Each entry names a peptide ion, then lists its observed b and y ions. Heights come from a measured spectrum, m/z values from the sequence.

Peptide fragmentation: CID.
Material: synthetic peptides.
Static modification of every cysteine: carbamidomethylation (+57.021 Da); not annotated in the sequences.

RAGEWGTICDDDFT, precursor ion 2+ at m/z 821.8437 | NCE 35
267.134 | 3 y2
285.167 | 1 b3
382.161 | 1 y3
414.210 | 12 b4
497.188 | 1 y4
516.240 | 2 b9++
573.753 | 1 b10++
600.289 | 17 b5
612.215 | 3 y5
631.267 | 3 b11++
657.310 | 7 b6
688.780 | 45 b12++
758.358 | 22 b7
762.315 | 100 b13++
772.245 | 40 y6
871.442 | 76 b8
885.329 | 12 y7
986.377 | 4 y8
1031.473 | 21 b9
1043.399 | 10 y9
1146.500 | 10 b10
1229.478 | 10 y10
1261.527 | 8 b11
1358.521 | 3 y11
1376.554 | 19 b12
1415.542 | 2 y12
1486.579 | 1 y13
1523.622 | 1 b13

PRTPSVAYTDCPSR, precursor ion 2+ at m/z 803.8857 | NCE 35
254.161 | 4 b2
262.151 | 1 y2
355.203 | 2 b7++
355.209 | 2 b3
359.204 | 3 y3
452.262 | 1 b4
485.208 | 1 y8++
487.259 | 22 b9++
519.234 | 95 y4
534.743 | 1 y9++
539.294 | 1 b5
578.259 | 1 y10++
634.261 | 2 y5
638.362 | 2 b6
677.309 | 1 y12++
709.399 | 3 b7
716.830 | 3 b13++
735.309 | 2 y6
755.359 | 5 y13++
872.462 | 3 b8
898.372 | 3 y7
969.409 | 6 y8
973.510 | 2 b9
1068.478 | 2 y9
1088.537 | 100 b10
1155.510 | 2 y10
1248.568 | 1 b11
1252.563 | 10 y11
1345.620 | 1 b12
1353.610 | 10 y12
1432.653 | 1 b13

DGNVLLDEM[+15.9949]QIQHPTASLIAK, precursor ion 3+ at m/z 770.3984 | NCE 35
218.150 | 1 y2
266.179 | 1 y5++
287.099 | 5 b3
331.234 | 1 y3
352.221 | 1 y7++
386.167 | 7 b4
400.747 | 1 y8++
444.318 | 1 y4
469.277 | 7 y9++
499.251 | 8 b5
531.350 | 1 y5
533.306 | 4 y10++
589.848 | 4 y11++
602.387 | 1 y6
612.335 | 10 b6
653.878 | 4 y12++
703.435 | 1 y7
727.362 | 11 b7
727.395 | 11 y13++
755.354 | 2 b13++
791.917 | 12 y14++
800.488 | 6 y8
803.880 | 1 b14++
849.430 | 77 y15++
854.404 | 1 b15++
856.405 | 11 b8
889.923 | 2 b16++
905.972 | 100 y16++
933.439 | 3 b17++
937.547 | 1 y9
989.981 | 1 b18++
1003.440 | 1 b9
1065.605 | 4 y10
1069.070 | 1 y19++
1082.041 | 1 b20++
1097.580 | 1 y20++
1131.499 | 3 b10
1178.689 | 1 y11
1244.583 | 2 b11
1306.748 | 1 y12
1372.641 | 3 b12
1453.783 | 1 y13
1582.826 | 1 y14
1778.838 | 1 b16

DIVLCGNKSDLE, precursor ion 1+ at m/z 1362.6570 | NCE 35
441.271 | 3 b4
463.203 | 1 y4
591.298 | 14 y5
601.301 | 6 b5
658.323 | 4 b6
705.341 | 9 y6
762.363 | 24 y7
772.366 | 7 b7
900.461 | 7 b8
922.393 | 34 y8
987.493 | 51 b9
1035.478 | 47 y9
1102.520 | 100 b10
1134.546 | 26 y10
1215.604 | 67 b11
1247.630 | 40 y11

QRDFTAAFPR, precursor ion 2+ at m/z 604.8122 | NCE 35
175.119 | 28 y1
272.172 | 11 y2
285.167 | 11 b2
360.177 | 4 b6++
400.194 | 16 b3
405.219 | 9 y7++
419.240 | 9 y3
469.230 | 100 b8++
490.277 | 70 y4
561.314 | 64 y5
648.310 | 5 b5
662.362 | 18 y6
719.347 | 23 b6
790.384 | 10 b7
809.430 | 7 y7
924.457 | 4 y8
937.453 | 34 b8
1034.505 | 23 b9
1080.558 | 21 y9

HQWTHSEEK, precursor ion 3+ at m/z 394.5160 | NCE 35
147.113 | 5 y1
203.103 | 1 y3++
266.125 | 5 b2
276.155 | 10 y2
277.130 | 3 b4++
315.148 | 6 y5++
345.659 | 6 b5++
365.672 | 6 y6++
389.175 | 100 b6++
452.204 | 5 b3
453.696 | 29 b7++
492.230 | 10 y4
518.218 | 18 b8++
522.741 | 5 y8++
553.252 | 5 b4
629.289 | 2 y5
690.311 | 2 b5
777.343 | 1 b6

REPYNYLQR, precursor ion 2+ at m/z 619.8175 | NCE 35
175.119 | 7 y1
286.151 | 24 b2
290.166 | 3 y4++
303.178 | 5 y2
330.659 | 4 b5++
347.188 | 6 y5++
383.204 | 3 b3
412.190 | 6 b6++
416.262 | 12 y3
468.732 | 5 b7++
477.246 | 9 y7++
532.762 | 13 b8++
546.267 | 22 b4
579.325 | 24 y4
660.310 | 18 b5
693.368 | 10 y5
823.373 | 26 b6
856.431 | 6 y6
936.457 | 40 b7
953.484 | 100 y7
1064.516 | 63 b8
1082.526 | 30 y8

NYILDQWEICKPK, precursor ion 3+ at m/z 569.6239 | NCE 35
244.166 | 1 y2
278.114 | 8 b2
323.191 | 1 y5++
372.261 | 1 y3
387.713 | 1 y6++
391.198 | 8 b3
480.752 | 1 y7++
504.282 | 1 b4
532.291 | 1 y4
544.781 | 5 y8++
602.295 | 7 y9++
619.309 | 1 b5
645.375 | 1 y5
658.837 | 43 y10++
715.379 | 100 y11++
732.353 | 1 b11++
774.418 | 1 y6
796.911 | 5 y12++
933.446 | 1 b7
960.497 | 1 y7
1203.583 | 1 y9

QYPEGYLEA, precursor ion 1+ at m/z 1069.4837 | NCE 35
332.182 | 1 y3
389.182 | 1 b3
495.245 | 1 y4
518.225 | 2 b4
552.266 | 2 y5
575.246 | 1 b5
681.309 | 1 y6
738.309 | 13 b6
778.362 | 100 y7
851.393 | 18 b7
941.425 | 2 y8
980.436 | 36 b8

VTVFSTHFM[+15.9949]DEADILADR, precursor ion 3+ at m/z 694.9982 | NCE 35
201.123 | 6 b2
290.146 | 6 y2
294.179 | 2 y5++
300.192 | 3 b3
351.693 | 1 y6++
361.183 | 44 y3
386.703 | 2 b7++
387.211 | 2 y7++
447.260 | 6 b4
451.733 | 2 y8++
460.237 | 1 b8++
474.267 | 83 y4
509.246 | 4 y9++
533.755 | 11 b9++
534.292 | 9 b5
582.764 | 18 y10++
587.351 | 37 y5
591.268 | 23 b10++
635.340 | 5 b6
655.790 | 64 b11++
656.298 | 64 y11++
702.378 | 42 y6
724.827 | 9 y12++
748.822 | 100 b13++
772.399 | 10 b7
773.415 | 46 y7
775.351 | 34 y13++
818.867 | 87 y14++
902.458 | 9 y8
919.467 | 8 b8
954.938 | 2 b17++
1017.485 | 17 y9
1066.503 | 10 b9
1164.520 | 1 y10
1181.530 | 3 b10
1310.572 | 1 b11
1311.589 | 2 y11
1381.609 | 2 b12
1496.636 | 3 b13
1609.720 | 1 b14

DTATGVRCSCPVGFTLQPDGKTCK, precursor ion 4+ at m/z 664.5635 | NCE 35
198.441 | 1 y5+++
217.082 | 5 b2
269.134 | 1 y7+++
288.119 | 2 b3
297.157 | 1 y5++
307.143 | 1 y2
311.820 | 1 y8+++
349.515 | 1 y9+++
351.182 | 1 b7++
383.197 | 2 y10+++
389.167 | 7 b4
403.197 | 5 y7++
408.191 | 2 y3
431.198 | 1 b8++
432.220 | 1 y11+++
446.188 | 2 b5
451.227 | 1 y12+++
467.227 | 3 y8++
474.714 | 3 b9++
484.250 | 4 y13+++
516.601 | 42 y14+++
523.769 | 4 y9++
536.286 | 13 y4
545.257 | 2 b6
554.729 | 17 b10++
569.945 | 5 y15+++
574.292 | 8 y10++
593.308 | 7 y5
598.955 | 9 y16+++
603.255 | 11 b11++
647.827 | 15 y11++
652.790 | 33 b12++
676.337 | 29 y12++
681.300 | 8 b13++
701.358 | 5 b7
704.333 | 23 y18+++
708.334 | 1 y6
725.872 | 6 y13++
754.835 | 5 b14++
756.362 | 62 y20+++
774.398 | 100 y14++
783.704 | 10 b22+++
790.045 | 73 y21+++
805.359 | 12 b15++
805.387 | 12 y7
847.407 | 5 y23+++
854.413 | 10 y15++
861.388 | 5 b8
861.901 | 5 b16++
897.929 | 4 y16++
925.930 | 7 b17++
933.446 | 3 y8
948.420 | 2 b9
1046.530 | 1 y9
1060.480 | 1 b20++
1108.451 | 8 b10
1124.528 | 1 b21++
1175.052 | 1 b22++
1184.564 | 1 y21++
1220.083 | 1 y22++
1270.606 | 1 y23++
1294.646 | 1 y11
1361.594 | 1 b13

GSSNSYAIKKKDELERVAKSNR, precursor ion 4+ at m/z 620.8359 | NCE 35
175.119 | 1 y1
192.447 | 1 y5+++
225.470 | 1 y6+++
232.093 | 1 b3
277.503 | 1 y7+++
288.167 | 1 y5++
289.162 | 1 y2
320.518 | 1 y8+++
346.136 | 1 b4
346.186 | 1 b10+++
358.212 | 1 y9+++
376.194 | 1 y3
388.884 | 1 b11+++
401.226 | 1 y10+++
415.751 | 5 y7++
433.168 | 1 b5
439.569 | 1 y11+++
470.240 | 1 b13+++
480.273 | 1 y8++
482.267 | 7 y12+++
504.289 | 1 y4
507.935 | 1 b14+++
524.965 | 7 y13+++
536.815 | 7 y9++
575.326 | 1 y5
582.822 | 3 b11++
596.231 | 2 b6
601.336 | 14 y10++
629.037 | 5 y16+++
640.336 | 1 b12++
658.849 | 10 y11++
659.685 | 13 b18+++
667.268 | 1 b7
674.394 | 1 y6
683.392 | 11 y17+++
704.857 | 2 b13++
722.897 | 13 y12++
731.394 | 1 b20+++
761.399 | 1 b14++
769.408 | 1 b21+++
779.428 | 37 y20+++
780.352 | 100 b8
786.944 | 8 y13++
808.438 | 1 y21+++
825.920 | 2 b15++
830.495 | 1 y7
850.992 | 3 y14++
903.971 | 1 b16++
907.534 | 1 y15++
908.447 | 1 b9
943.053 | 2 y16++
953.505 | 1 b17++
959.538 | 1 y8
989.024 | 1 b18++
1024.584 | 1 y17++
1036.542 | 1 b10
1068.100 | 1 y18++
1072.622 | 1 y9
1201.665 | 1 y10
1279.664 | 1 b12